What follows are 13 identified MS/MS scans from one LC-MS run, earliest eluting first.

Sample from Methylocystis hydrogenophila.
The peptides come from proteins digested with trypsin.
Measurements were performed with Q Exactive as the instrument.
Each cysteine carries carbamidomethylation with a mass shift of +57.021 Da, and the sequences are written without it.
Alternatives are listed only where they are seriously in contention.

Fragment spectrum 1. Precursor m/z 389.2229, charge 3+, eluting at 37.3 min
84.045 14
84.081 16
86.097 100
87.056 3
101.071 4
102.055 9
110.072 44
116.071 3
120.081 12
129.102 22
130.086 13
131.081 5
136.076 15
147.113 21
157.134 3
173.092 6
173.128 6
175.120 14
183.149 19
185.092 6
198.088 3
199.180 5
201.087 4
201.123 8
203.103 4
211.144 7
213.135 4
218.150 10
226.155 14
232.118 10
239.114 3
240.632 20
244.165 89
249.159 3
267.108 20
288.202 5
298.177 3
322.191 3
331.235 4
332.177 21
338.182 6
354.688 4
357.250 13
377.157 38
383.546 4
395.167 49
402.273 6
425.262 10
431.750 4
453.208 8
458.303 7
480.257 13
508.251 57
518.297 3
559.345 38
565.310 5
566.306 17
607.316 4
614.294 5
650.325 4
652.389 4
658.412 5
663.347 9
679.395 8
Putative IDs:
1. HEQIVTTLPK, probability 99%
Assigned peaks: y1 = 147.113; y2 = 244.165; y3 = 357.250; y5 = 559.345; y6 = 658.412; b2 = 267.108; b3 = 395.167; b3^2 = 198.088; b4 = 508.251; b5 = 607.316; b6^2 = 354.688; y1-18 = 129.102; y1-17 = 130.086; y2-18 = 226.155; b3-18 = 377.157; a2 = 239.114; a4 = 480.257; p-17^3 = 383.546; int(VT-28) = 173.128; int(LP-28) = 183.149; int(TT-18) = 185.092; int(VT) = 201.123; int(TT) = 203.103; int(LP) = 211.144; immonium E-18 = 84.045; immonium K-17 = 84.081; immonium L/I = 86.097; immonium Q = 101.071; immonium E = 102.055; immonium H = 110.072

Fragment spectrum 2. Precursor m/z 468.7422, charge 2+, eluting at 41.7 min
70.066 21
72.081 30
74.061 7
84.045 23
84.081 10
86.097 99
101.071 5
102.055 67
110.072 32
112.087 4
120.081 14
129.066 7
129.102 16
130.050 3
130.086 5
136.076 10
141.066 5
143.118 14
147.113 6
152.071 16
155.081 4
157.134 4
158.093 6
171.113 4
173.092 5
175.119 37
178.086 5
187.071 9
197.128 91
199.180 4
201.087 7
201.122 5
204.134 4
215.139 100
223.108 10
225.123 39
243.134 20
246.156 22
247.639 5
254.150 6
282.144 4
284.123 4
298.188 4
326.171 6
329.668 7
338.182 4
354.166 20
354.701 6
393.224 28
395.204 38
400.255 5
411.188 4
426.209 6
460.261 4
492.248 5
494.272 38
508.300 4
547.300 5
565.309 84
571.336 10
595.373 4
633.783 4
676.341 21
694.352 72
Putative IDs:
1. ELEATFAR, probability 99%
Assigned peaks: y1 = 175.119; y2 = 246.156; y3 = 393.224; y4 = 494.272; y4^2 = 247.639; y5 = 565.309; y6 = 694.352; b2 = 243.134; y1-17 = 158.093; y5-18 = 547.300; y6-18 = 676.341; b2-18 = 225.123; b3-18 = 354.166; a1 = 102.055; a2 = 215.139; int(AT-18) = 155.081; int(AT) = 173.092; int(EA) = 201.087; immonium T = 74.061; immonium E-18 = 84.045; immonium L/I = 86.097; immonium R-17 = 112.087; immonium F = 120.081

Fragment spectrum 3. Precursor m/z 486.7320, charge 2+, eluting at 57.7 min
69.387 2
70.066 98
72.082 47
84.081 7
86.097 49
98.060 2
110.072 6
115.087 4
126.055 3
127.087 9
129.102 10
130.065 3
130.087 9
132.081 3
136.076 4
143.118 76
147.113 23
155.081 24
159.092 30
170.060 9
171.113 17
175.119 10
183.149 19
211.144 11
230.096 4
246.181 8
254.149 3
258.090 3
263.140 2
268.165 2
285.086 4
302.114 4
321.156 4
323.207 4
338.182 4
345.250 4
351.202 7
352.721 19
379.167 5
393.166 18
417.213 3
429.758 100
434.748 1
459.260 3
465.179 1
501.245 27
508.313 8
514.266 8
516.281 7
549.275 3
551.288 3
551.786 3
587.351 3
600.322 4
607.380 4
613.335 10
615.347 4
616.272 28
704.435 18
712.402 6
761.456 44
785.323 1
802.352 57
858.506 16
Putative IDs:
1. AVWDYYR, probability 99%
Assigned peaks: y1 = 175.119; y2 = 338.182; y3 = 501.245; y4 = 616.272; y5 = 802.352; b2 = 171.113; y2-17 = 321.156; y5-17 = 785.323; y5-17^2 = 393.166; a2 = 143.118; int(WDY) = 465.179; immonium V = 72.082; immonium Y = 136.076; immonium W = 159.092
Probably mixed in: LPGPVYVVK, charge 2, m/z 486.30; its peaks: y1 = 147.113; b2 = 211.144; y2 = 246.181; b3 = 268.165; y3 = 345.250; y4 = 508.313; y5 = 607.380; y6 = 704.435; y7 = 761.456; y8 = 858.506

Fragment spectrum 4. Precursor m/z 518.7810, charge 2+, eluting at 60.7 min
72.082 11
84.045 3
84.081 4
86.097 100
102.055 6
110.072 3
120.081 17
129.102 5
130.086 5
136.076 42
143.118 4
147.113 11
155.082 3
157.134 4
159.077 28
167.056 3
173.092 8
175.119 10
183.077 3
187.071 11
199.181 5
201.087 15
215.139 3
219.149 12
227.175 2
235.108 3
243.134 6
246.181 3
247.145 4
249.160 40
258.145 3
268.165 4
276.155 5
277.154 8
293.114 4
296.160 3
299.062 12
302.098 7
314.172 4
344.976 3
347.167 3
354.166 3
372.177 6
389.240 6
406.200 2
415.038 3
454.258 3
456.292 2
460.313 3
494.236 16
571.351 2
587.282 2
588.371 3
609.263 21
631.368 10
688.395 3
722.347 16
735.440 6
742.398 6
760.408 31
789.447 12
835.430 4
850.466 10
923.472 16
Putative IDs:
1. LYELELEK, probability 99%
Assigned peaks: y1 = 147.113; y2 = 276.155; y3 = 389.240; y5 = 631.368; y6 = 760.408; y7 = 923.472; b2 = 277.154; b3 = 406.200; y1-18 = 129.102; y1-17 = 130.086; y2-18 = 258.145; y6-18 = 742.398; a2 = 249.160; int(EL-28) = 215.139; int(EL) = 243.134; int(YE) = 293.114; int(ELE-18) = 354.166; int(ELE) = 372.177; immonium E-18 = 84.045; immonium K-17 = 84.081; immonium L/I = 86.097; immonium E = 102.055; immonium Y = 136.076
Probably mixed in: EAIIDFGDR, charge 2, m/z 518.26; its peaks: y1 = 175.119; b2 = 201.087; b3 = 314.172; y3 = 347.167; y4 = 494.236; y5 = 609.263; y6 = 722.347; y7 = 835.430

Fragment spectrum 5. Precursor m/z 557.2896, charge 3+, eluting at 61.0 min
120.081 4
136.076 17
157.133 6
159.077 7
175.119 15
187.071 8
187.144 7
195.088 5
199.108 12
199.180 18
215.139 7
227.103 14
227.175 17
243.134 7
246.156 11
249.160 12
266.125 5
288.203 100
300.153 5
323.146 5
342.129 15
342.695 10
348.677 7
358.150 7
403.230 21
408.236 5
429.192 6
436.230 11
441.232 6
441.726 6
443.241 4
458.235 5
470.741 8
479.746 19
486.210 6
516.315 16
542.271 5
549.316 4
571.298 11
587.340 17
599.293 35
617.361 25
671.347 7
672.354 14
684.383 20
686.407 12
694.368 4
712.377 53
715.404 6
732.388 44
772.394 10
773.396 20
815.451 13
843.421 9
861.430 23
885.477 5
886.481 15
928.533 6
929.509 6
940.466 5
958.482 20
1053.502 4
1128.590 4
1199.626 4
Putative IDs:
1. IYGHAGLPEDTIDIR, probability 99%
Assigned peaks: y1 = 175.119; y2 = 288.203; y3 = 403.230; y4 = 516.315; y5 = 617.361; y6 = 732.388; y7 = 861.430; y8 = 958.482; y8^2 = 479.746; y10 = 1128.590; y11 = 1199.626; b5 = 542.271; b6 = 599.293; b6^2 = 300.153; b7 = 712.377; b10 = 1053.502; y7-18 = 843.421; y8-18 = 940.466; y8-18^2 = 470.741; b7-18 = 694.368; a2 = 249.160; a6 = 571.298; a7 = 684.383; int(TI-28) = 187.144; int(GH) = 195.088; int(PE-28) = 199.108; int(TI) = 215.139; int(PE) = 227.103; int(GHA) = 266.125; int(GHAG) = 323.146; int(PED) = 342.129; int(YGH) = 358.150; immonium Y = 136.076

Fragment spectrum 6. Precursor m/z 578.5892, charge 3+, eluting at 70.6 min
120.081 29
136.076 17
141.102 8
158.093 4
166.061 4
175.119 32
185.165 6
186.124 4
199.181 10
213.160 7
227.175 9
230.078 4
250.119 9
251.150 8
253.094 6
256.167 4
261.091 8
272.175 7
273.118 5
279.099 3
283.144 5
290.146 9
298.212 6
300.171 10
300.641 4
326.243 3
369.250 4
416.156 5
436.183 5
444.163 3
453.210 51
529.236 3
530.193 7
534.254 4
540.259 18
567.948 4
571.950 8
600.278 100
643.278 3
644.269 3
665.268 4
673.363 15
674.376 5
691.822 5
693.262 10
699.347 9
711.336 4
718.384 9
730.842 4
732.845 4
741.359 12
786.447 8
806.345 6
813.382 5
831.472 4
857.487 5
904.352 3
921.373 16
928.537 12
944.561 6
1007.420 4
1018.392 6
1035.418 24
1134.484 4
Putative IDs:
1. NYDHYLDNVFYDR, probability 99%
Assigned peaks: y1 = 175.119; y2 = 290.146; y3 = 453.210; y4 = 600.278; y4^2 = 300.641; y5 = 699.347; y6 = 813.382; b5 = 693.262; b6 = 806.345; b7 = 921.373; b8 = 1035.418; b9 = 1134.484; y1-17 = 158.093; y2-17 = 273.118; y3-17 = 436.183; b2-17 = 261.091; b7-17 = 904.352; b8-17 = 1018.392; a2 = 250.119; a5 = 665.268; a8 = 1007.420; int(DN) = 230.078; int(DH) = 253.094; int(YD) = 279.099; int(YDH) = 416.156; int(DHYL) = 529.236; immonium F = 120.081; immonium Y = 136.076

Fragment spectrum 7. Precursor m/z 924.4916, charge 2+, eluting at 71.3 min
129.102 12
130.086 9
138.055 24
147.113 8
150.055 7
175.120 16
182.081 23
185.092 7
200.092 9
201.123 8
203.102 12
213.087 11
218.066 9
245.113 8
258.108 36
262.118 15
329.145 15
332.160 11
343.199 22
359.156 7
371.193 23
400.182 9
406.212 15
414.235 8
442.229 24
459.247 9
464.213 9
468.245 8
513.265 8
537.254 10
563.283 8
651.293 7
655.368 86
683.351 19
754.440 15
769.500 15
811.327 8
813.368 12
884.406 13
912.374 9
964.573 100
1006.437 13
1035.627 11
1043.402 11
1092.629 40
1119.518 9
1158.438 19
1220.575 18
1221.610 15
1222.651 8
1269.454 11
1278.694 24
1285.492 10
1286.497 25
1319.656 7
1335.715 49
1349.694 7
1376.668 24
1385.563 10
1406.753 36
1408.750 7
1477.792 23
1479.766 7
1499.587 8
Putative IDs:
1. AADIAAGGEGAPIVPVFHR, probability 99%
Assigned peaks: y1 = 175.120; y3 = 459.247; y5 = 655.368; y6 = 754.440; y8 = 964.573; y10 = 1092.629; y12 = 1278.694; y13 = 1335.715; y14 = 1406.753; y15 = 1477.792; b3 = 258.108; b4 = 371.193; b5 = 442.229; b6 = 513.265; b10 = 813.368; b11 = 884.406; a4 = 343.199; a5 = 414.235

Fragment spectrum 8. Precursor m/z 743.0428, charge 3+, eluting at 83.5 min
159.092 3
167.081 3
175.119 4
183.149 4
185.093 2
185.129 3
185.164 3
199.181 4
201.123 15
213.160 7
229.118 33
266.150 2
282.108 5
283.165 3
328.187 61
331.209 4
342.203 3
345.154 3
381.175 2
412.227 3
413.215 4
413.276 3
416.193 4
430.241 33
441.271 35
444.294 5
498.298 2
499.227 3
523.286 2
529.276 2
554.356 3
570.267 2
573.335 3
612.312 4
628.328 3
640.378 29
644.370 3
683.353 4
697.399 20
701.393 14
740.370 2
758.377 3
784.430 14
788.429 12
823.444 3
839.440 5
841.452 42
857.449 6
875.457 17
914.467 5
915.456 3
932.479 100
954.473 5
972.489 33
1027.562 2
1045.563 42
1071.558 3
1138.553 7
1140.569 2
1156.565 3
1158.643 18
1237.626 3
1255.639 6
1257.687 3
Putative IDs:
1. IASWATAGVDPSVMGSGPIPASR, probability 99%
Assigned peaks: y1 = 175.119; y4 = 430.241; y6 = 640.378; y7 = 697.399; y8 = 784.430; y9 = 841.452; y11 = 1071.558; y13^2 = 628.328; b2 = 185.129; b5 = 529.276; b8 = 758.377; b9 = 857.449; b10 = 972.489; b12 = 1156.565; b13 = 1255.639; y4-18 = 412.227; y4-17 = 413.215; y9-18 = 823.444; y12-18 = 1140.569; b6-18 = 612.312; b7-18 = 683.353; b8-18 = 740.370; b9-18 = 839.440; b10-18 = 954.473; b12-18 = 1138.553; b13-18 = 1237.626; int(ASW) = 345.154; int(ASWA) = 416.193; immonium W = 159.092
Probably mixed in: DIVLIGSSGAELGVR, charge 2, m/z 743.42; its peaks: b2 = 229.118; b3 = 328.187; y3 = 331.209; b4 = 441.271; y4 = 444.294; b5 = 554.356; y5 = 573.335; y6 = 644.370; y7 = 701.393; y8 = 788.429; y9 = 875.457; y10 = 932.479; y11 = 1045.563; y12 = 1158.643

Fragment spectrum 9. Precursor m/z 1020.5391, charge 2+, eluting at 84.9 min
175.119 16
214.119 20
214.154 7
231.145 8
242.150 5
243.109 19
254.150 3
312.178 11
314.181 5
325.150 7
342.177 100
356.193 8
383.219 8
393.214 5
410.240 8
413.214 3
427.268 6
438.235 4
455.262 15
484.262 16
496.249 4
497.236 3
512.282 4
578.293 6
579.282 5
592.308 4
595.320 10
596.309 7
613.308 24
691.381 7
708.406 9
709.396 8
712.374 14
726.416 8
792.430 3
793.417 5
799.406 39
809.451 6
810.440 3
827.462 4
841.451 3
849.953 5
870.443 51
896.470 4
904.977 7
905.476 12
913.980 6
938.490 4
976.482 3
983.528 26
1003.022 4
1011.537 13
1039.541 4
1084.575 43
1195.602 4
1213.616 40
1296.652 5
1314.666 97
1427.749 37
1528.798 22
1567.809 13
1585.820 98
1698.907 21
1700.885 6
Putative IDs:
1. VNQIGTLTETLASVETAHR, probability 99%
Assigned peaks: y1 = 175.119; y2 = 312.178; y3 = 383.219; y4 = 484.262; y5 = 613.308; y6 = 712.374; y7 = 799.406; y8 = 870.443; y9 = 983.528; y10 = 1084.575; y11 = 1213.616; y12 = 1314.666; y14 = 1528.798; y15 = 1585.820; y15^2 = 793.417; y16 = 1698.907; y16^2 = 849.953; y17^2 = 913.980; b2 = 214.119; b3 = 342.177; b4 = 455.262; b5 = 512.282; b7 = 726.416; b8 = 827.462; y11-18 = 1195.602; y12-18 = 1296.652; y15-18 = 1567.809; y17-18^2 = 904.977; y17-17^2 = 905.476; b3-17 = 325.150; b4-17 = 438.235; b6-18 = 595.320; b6-17 = 596.309; b7-18 = 708.406; b8-18 = 809.451; b8-17 = 810.440; b9-18 = 938.490; b10-18 = 1039.541; a3 = 314.181; a4 = 427.268; p-18^2 = 1011.537; int(QI-28) = 214.154; int(QI) = 242.150; int(NQ) = 243.109; int(NQI) = 356.193; int(NQIG) = 413.214

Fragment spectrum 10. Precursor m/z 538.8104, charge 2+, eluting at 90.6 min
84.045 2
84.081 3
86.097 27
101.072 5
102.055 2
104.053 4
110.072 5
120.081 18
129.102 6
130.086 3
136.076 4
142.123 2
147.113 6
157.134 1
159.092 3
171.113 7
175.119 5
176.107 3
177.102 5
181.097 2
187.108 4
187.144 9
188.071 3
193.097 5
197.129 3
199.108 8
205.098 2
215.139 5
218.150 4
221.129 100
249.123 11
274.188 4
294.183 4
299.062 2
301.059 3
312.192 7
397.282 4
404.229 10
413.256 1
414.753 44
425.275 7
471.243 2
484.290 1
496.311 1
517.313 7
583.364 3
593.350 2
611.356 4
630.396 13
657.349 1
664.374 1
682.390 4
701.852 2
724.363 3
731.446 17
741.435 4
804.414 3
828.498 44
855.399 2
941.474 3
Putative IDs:
1. TFPTLLWAK, probability 99%
Assigned peaks: y1 = 147.113; y2 = 218.150; y3 = 404.229; y4 = 517.313; y5 = 630.396; y6 = 731.446; y7 = 828.498; y7^2 = 414.753; b2 = 249.123; y1-18 = 129.102; y1-17 = 130.086; a2 = 221.129; int(PT-28) = 171.113; int(PT-18) = 181.097; int(TL-28) = 187.144; int(TL-18) = 197.129; int(PT) = 199.108; int(TL) = 215.139; int(PTL-18) = 294.183; int(PTL) = 312.192; int(LLW) = 413.256; int(PTLL) = 425.275; int(LLWA) = 484.290; int(PTLLW) = 611.356; int(PTLLWA) = 682.390; immonium K-17 = 84.081; immonium L/I = 86.097; immonium F = 120.081; immonium W = 159.092

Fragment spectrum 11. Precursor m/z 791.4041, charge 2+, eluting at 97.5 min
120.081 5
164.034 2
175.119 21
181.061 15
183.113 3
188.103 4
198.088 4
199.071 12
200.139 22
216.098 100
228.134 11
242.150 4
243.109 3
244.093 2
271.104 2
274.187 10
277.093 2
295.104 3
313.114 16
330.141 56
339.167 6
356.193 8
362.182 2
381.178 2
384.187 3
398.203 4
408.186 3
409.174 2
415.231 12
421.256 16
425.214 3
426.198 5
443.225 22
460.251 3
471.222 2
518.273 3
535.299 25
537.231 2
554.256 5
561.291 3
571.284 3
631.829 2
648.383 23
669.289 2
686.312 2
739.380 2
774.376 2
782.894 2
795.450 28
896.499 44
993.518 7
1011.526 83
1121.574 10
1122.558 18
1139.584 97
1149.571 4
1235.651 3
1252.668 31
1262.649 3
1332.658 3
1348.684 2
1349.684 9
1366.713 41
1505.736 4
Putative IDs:
1. SQNLQDTFLNFVR, probability 99%
Assigned peaks: y1 = 175.119; y2 = 274.187; y3 = 421.256; y4 = 535.299; y5 = 648.383; y6 = 795.450; y7 = 896.499; y8 = 1011.526; y9 = 1139.584; y10 = 1252.668; y11 = 1366.713; b2 = 216.098; b3 = 330.141; b4 = 443.225; b5 = 571.284; b6 = 686.312; y4-17 = 518.273; y8-18 = 993.518; y9-18 = 1121.574; y9-17 = 1122.558; y9-18^2 = 561.291; y10-17 = 1235.651; y11-17 = 1349.684; y12-17^2 = 739.380; b2-18 = 198.088; b2-17 = 199.071; b3-17 = 313.114; b4-18 = 425.214; b4-17 = 426.198; b5-17 = 554.256; b6-17 = 669.289; a2 = 188.103; a4 = 415.231; p-17^2 = 782.894; int(NL-28) = 200.139; int(NL) = 228.134; int(LQ) = 242.150; int(QN) = 243.109; int(QD) = 244.093; int(QNL) = 356.193; int(NLQD) = 471.222; immonium F = 120.081

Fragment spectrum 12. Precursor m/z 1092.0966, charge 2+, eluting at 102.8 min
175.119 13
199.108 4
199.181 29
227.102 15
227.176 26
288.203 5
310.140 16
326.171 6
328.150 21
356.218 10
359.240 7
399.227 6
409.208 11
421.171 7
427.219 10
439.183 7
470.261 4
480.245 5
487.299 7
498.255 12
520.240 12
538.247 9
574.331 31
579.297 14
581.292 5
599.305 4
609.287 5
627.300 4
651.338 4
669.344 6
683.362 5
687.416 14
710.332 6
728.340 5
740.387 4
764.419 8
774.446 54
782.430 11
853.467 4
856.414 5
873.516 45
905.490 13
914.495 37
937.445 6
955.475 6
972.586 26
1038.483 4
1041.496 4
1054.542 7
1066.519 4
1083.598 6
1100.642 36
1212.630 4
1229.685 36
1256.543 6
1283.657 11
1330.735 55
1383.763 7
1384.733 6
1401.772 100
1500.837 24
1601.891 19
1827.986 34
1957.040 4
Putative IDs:
1. LIEPETVATEQVVSLSQAIR, probability 99%
Assigned peaks: y1 = 175.119; y2 = 288.203; y3 = 359.240; y4 = 487.299; y5 = 574.331; y6 = 687.416; y7 = 774.446; y8 = 873.516; y9 = 972.586; y10 = 1100.642; y11 = 1229.685; y12 = 1330.735; y13 = 1401.772; y14 = 1500.837; y15 = 1601.891; y17 = 1827.986; y17^2 = 914.495; y18 = 1957.040; b2 = 227.176; b3 = 356.218; b6 = 683.362; b7 = 782.430; b8 = 853.467; y13-18 = 1383.763; y13-17 = 1384.733; y17-18^2 = 905.490; b7-18 = 764.419; a2 = 199.181; int(EP-28) = 199.108; int(EP) = 227.102; int(PET-18) = 310.140; int(PET) = 328.150; int(PETV) = 427.219; int(PETVA) = 498.255; int(PETVAT) = 599.305

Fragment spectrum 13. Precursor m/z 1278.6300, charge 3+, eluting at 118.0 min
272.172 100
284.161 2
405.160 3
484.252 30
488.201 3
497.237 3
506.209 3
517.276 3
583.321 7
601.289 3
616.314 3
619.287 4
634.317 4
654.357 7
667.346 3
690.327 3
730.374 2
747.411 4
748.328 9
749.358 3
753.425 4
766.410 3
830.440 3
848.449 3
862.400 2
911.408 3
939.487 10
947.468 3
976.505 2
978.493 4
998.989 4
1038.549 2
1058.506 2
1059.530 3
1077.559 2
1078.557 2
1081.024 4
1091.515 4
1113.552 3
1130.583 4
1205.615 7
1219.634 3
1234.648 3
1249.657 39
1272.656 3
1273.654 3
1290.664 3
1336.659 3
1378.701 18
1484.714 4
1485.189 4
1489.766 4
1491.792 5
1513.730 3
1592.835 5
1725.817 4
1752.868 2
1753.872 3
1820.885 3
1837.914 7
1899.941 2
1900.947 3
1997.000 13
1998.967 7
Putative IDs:
1. STLFNALTQTAAAQAANYPFCTIEPNVGEVAVPDPR, probability 99%
Assigned peaks: y2 = 272.172; y4 = 484.252; y5 = 583.321; y6 = 654.357; y7 = 753.425; y9 = 939.487; y10 = 1038.549; y12 = 1249.657; y13 = 1378.701; y14 = 1491.792; y15 = 1592.835; y16 = 1752.868; y17 = 1899.941; y18 = 1997.000; y18^2 = 998.989; b6 = 634.317; b7 = 747.411; b8 = 848.449; b9 = 976.505; b10 = 1077.559; b12 = 1219.634; b13 = 1290.664; b15 = 1489.766; b18 = 1837.914; y28-18^2 = 1484.714; y28-17^2 = 1485.189; b3-18 = 284.161; b6-18 = 616.314; b7-17 = 730.374; b8-18 = 830.440; b10-18 = 1059.530; b11-18 = 1130.583; b13-18 = 1272.656; b13-17 = 1273.654; b18-17 = 1820.885; int(PFC) = 405.160; int(PNVGE) = 497.237; int(PFCT) = 506.209; b10 13C = 1078.557; y16 13C = 1753.872; y17 13C = 1900.947